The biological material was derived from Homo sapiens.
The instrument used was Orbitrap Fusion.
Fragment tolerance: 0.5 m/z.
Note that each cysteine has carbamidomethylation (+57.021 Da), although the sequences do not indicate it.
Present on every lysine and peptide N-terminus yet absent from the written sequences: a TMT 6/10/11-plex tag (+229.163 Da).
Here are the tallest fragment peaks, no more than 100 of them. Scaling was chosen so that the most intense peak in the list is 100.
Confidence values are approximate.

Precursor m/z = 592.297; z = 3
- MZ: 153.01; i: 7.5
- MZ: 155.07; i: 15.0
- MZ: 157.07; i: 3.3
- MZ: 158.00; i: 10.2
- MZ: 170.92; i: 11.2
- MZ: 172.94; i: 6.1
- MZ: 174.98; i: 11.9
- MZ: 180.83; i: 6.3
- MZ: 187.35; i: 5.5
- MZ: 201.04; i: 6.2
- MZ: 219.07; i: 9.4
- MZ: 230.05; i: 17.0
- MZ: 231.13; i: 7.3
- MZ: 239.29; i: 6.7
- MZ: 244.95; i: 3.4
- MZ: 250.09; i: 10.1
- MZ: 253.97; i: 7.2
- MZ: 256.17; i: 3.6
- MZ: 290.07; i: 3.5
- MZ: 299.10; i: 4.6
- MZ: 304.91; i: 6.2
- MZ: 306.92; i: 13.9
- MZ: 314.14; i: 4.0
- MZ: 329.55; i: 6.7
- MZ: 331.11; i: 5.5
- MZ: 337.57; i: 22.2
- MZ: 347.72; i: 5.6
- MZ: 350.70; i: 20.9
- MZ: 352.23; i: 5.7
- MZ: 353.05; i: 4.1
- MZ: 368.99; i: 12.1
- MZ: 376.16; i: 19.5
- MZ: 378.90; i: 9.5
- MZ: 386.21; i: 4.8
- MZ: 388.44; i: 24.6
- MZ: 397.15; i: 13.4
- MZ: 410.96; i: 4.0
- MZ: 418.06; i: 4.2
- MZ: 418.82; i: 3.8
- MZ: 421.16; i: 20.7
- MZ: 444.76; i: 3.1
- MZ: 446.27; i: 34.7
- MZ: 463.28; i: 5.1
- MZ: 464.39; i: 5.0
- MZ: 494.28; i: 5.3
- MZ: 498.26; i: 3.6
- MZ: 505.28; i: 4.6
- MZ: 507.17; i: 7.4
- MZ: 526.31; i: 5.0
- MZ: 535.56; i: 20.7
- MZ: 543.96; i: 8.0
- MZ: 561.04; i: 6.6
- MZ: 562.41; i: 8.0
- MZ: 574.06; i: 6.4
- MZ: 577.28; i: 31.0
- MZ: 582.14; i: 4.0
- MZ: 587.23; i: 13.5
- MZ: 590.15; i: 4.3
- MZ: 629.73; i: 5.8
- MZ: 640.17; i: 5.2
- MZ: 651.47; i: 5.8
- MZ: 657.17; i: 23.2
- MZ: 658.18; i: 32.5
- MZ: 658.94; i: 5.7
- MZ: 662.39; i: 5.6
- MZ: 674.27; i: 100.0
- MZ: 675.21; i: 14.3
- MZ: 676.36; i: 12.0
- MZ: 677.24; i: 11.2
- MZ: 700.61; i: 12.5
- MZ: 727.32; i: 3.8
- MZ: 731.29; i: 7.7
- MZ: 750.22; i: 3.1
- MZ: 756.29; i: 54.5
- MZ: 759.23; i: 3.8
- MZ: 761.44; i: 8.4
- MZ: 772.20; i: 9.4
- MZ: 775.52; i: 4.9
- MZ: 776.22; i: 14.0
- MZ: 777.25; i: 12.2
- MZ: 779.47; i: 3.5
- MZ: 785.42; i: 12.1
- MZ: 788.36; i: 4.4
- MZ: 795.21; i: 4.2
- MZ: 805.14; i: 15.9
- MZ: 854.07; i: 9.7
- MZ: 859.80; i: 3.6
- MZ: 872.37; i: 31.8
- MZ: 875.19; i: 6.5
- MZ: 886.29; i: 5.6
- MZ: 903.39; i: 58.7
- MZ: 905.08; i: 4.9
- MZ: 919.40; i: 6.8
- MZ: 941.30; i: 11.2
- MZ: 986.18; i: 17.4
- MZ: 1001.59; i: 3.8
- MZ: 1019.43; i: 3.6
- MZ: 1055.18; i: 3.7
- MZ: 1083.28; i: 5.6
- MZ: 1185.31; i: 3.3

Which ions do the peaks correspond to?
- y1, 174.98
- y3, 421.16
- y5, 577.28
- y6, 674.27
- y6^2+, 337.57
- y7, 775.52
- y7^2+, 388.44
- y8, 872.37
- y9, 1019.43
- b1, 397.15
- b4, 756.29
- b5, 903.39
- b11^2+, 727.32
- y1-H2O, 157.07
- y1-NH3, 158.00
- b2-H3PO4, 446.27
- b4-H3PO4, 658.18
- y6 M+1, 675.21

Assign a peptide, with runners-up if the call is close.
S(ph)FPDFPTPGVVFR, probability 0.99

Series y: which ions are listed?
y1, y3, y5, y6, y7, y8 and y9.